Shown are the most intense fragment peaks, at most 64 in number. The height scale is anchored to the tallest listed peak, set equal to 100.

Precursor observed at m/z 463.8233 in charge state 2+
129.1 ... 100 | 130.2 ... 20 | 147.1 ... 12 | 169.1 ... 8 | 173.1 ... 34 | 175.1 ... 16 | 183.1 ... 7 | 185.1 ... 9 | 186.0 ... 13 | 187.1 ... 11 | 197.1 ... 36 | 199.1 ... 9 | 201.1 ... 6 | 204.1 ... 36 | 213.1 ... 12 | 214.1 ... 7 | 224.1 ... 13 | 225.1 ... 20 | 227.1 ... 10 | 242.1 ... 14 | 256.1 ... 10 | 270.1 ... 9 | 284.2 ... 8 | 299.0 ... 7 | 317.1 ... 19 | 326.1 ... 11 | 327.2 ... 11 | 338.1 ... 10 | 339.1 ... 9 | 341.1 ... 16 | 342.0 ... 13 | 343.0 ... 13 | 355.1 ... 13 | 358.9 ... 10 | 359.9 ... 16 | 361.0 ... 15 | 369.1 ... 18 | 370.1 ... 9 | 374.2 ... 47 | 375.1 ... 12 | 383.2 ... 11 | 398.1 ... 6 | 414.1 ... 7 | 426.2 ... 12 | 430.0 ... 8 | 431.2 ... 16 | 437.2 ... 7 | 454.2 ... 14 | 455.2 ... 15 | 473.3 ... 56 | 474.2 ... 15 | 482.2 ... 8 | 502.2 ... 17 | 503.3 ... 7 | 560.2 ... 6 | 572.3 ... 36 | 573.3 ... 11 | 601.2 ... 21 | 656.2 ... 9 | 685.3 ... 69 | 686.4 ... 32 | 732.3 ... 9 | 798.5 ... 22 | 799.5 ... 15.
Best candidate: KIIVVGLGK
Probability correct: 99%
Mods: none
Chemical formula: C44H83N11O10
Precursor error: -0.4 ppm
Cleavages seen: 8 of 8
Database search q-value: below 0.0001
Species: Trichodesmium erythraeum
Precursor neutral mass: 925.632 Da
Ion assignments:
129.1 ... 100 y1-H2O | 130.2 ... 20 none | 147.1 ... 12 y1 | 169.1 ... 8 none | 173.1 ... 34 none | 175.1 ... 16 none | 183.1 ... 7 none | 185.1 ... 9 none | 186.0 ... 13 y2-H2O | 187.1 ... 11 none | 197.1 ... 36 none | 199.1 ... 9 none | 201.1 ... 6 none | 204.1 ... 36 y2 | 213.1 ... 12 none | 214.1 ... 7 none | 224.1 ... 13 b2-H2O | 225.1 ... 20 b2-NH3 | 227.1 ... 10 none | 242.1 ... 14 b2 | 256.1 ... 10 none | 270.1 ... 9 none | 284.2 ... 8 none | 299.0 ... 7 y3-H2O | 317.1 ... 19 y3 | 326.1 ... 11 none | 327.2 ... 11 a3 | 338.1 ... 10 b3-NH3 | 339.1 ... 9 none | 341.1 ... 16 none | 342.0 ... 13 none | 343.0 ... 13 none | 355.1 ... 13 b3 | 358.9 ... 10 none | 359.9 ... 16 none | 361.0 ... 15 none | 369.1 ... 18 none | 370.1 ... 9 none | 374.2 ... 47 y4 | 375.1 ... 12 y4 iso1 | 383.2 ... 11 none | 398.1 ... 6 none | 414.1 ... 7 none | 426.2 ... 12 none | 430.0 ... 8 none | 431.2 ... 16 none | 437.2 ... 7 b4-NH3 | 454.2 ... 14 b4 | 455.2 ... 15 none | 473.3 ... 56 y5 | 474.2 ... 15 y5 iso1 | 482.2 ... 8 none | 502.2 ... 17 none | 503.3 ... 7 none | 560.2 ... 6 none | 572.3 ... 36 y6 | 573.3 ... 11 y6 iso1 | 601.2 ... 21 none | 656.2 ... 9 none | 685.3 ... 69 y7 | 686.4 ... 32 y7 iso1 | 732.3 ... 9 none | 798.5 ... 22 y8 | 799.5 ... 15 none.

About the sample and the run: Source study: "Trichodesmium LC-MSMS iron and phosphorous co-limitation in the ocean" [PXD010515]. The sample was sourced from Trichodesmium erythraeum IMS101. Sample conditions: strain: IMS101. Proteins were proteolysed with trypsin. Mass spectrometer used: Orbitrap Fusion. Fragment tolerance: 0.5 m/z.